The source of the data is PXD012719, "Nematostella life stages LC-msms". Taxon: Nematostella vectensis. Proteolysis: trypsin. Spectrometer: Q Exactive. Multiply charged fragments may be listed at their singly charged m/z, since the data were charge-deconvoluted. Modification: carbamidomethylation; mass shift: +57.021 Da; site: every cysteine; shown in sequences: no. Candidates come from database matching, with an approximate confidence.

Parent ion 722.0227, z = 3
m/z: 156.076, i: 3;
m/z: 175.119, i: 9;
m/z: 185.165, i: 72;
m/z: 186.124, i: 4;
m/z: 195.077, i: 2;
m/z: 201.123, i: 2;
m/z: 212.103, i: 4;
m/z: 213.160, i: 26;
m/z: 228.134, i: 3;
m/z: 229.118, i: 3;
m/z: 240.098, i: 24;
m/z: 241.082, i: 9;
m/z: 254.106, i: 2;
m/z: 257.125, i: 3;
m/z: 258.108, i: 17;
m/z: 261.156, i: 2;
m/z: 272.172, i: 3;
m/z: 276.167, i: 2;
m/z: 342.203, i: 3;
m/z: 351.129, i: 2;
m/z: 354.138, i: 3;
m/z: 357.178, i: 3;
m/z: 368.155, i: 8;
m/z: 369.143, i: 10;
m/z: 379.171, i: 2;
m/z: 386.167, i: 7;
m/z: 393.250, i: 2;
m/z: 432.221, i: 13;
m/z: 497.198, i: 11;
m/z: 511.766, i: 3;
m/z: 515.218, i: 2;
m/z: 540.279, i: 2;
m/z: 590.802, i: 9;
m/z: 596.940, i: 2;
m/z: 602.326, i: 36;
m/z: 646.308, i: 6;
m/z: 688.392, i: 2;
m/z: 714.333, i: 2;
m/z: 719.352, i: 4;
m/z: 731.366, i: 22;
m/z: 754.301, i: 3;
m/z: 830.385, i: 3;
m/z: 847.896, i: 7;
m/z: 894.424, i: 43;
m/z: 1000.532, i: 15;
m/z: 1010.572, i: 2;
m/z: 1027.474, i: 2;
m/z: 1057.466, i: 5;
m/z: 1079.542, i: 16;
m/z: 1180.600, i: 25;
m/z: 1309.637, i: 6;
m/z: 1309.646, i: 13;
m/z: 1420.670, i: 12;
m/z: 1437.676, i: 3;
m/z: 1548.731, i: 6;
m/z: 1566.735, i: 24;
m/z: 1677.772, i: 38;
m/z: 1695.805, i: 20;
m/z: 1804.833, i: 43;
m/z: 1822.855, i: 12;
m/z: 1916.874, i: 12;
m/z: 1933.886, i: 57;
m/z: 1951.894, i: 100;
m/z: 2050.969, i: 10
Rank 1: LVEQQEQETGKYEGIQER
Conf.: confident, 99%
Elemental formula: C91H146N26O35; Monoisotopic mass: 2163.0444 Da; Precursor mass error: +0.9 ppm; Explained intensity: 82%; Cleavages seen: 15 of 17; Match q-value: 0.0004; Protein match: Hepatocyte growth factor-regulated tyrosine kinase substrate helical domain-containing protein (NEMVEDRAFT_v1g202369, A7RUJ3); Protein's organism: Nematostella vectensis; Neutral mass: 2163.046 Da
Peak identities:
ion	m/z
y16	1951.89
a2	185.17
y16-H2O	1933.89
y15-H2O	1804.83
y7	894.42
y14-NH3	1677.77
y5	602.33
b2	213.16
y10	1180.60
y13	1566.74
internal EQ-H2O	240.10
y6	731.37
internal EQ	258.11
y9	1079.54
y3	432.22
y15	1822.86
y12-NH3	1420.67
y17	2050.97
y1	175.12
y10^2	590.80
internal EQQ-H2O	368.16
internal EQQ	386.17
y14^2	847.90
y11	1309.64
y13-H2O	1548.73
internal GK	186.12
y12^2	719.35
internal VE	229.12
internal QQ	257.13
b3	342.20
y8^2	511.77
y6-H2O^2	357.18
y6-NH3	714.33
internal VE-CO	201.12
y9^2	540.28